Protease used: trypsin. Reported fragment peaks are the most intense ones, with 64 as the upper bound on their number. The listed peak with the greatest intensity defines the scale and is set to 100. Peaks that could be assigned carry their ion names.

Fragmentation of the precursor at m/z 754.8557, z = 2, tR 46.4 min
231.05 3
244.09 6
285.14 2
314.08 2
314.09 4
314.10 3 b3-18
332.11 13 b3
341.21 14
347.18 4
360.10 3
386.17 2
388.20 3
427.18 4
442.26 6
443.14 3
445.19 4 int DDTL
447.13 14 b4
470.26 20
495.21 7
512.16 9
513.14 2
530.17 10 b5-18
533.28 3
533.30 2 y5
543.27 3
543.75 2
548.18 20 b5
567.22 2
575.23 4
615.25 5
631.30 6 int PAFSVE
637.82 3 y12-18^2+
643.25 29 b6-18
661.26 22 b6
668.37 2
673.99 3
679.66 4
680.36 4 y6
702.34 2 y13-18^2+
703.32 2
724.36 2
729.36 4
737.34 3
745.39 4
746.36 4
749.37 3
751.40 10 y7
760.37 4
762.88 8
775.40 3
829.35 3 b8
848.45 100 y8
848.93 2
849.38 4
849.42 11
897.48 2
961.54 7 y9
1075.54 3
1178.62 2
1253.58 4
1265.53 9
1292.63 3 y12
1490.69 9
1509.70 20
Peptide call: SEDDTLPAFSVEAK (confident)
Modifications: none
Elemental formula: C65H101N15O26
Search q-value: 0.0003
Protein's organism: Homo sapiens
Cleavage: one end was not made by the enzyme